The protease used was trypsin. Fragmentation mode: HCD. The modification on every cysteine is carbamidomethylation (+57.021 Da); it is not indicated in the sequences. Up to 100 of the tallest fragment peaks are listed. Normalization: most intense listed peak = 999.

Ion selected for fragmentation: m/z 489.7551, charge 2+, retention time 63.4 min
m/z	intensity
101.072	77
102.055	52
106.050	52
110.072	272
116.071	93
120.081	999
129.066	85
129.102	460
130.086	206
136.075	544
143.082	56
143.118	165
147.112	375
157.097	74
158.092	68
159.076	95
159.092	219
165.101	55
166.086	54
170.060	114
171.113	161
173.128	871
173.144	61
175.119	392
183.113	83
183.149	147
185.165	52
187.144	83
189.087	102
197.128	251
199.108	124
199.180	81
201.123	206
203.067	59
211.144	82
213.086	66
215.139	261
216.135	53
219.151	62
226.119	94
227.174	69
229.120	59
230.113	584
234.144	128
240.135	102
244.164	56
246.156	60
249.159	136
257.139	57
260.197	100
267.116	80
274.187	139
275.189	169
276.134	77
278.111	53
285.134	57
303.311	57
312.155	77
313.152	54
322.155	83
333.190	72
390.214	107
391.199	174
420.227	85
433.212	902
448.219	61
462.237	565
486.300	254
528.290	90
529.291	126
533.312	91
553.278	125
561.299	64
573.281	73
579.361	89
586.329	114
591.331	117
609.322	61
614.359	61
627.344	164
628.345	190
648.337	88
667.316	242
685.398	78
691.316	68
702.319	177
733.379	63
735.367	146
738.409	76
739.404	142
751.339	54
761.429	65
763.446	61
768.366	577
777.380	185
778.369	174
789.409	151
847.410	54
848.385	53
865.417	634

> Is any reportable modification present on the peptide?
The answer is no.

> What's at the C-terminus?
Lysine, i.e. K.

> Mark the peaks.
- 129.102: y1-H2O
- 130.086: y1-NH3
- 136.075: imm. Y
- 147.112: y1
- 159.092: imm. W
- 183.149: a2
- 211.144: b2
- 313.152: int. PTN
- 333.190: y2
- 390.214: y3
- 433.212: y7 2+
- 553.278: y4
- 667.316: y5
- 751.339: y6-NH3
- 768.366: y6
- 847.410: y7-H2O
- 848.385: y7-NH3
- 865.417: y7

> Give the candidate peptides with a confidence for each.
{"IPTNYGWK": "near certain"}

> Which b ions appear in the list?
b2.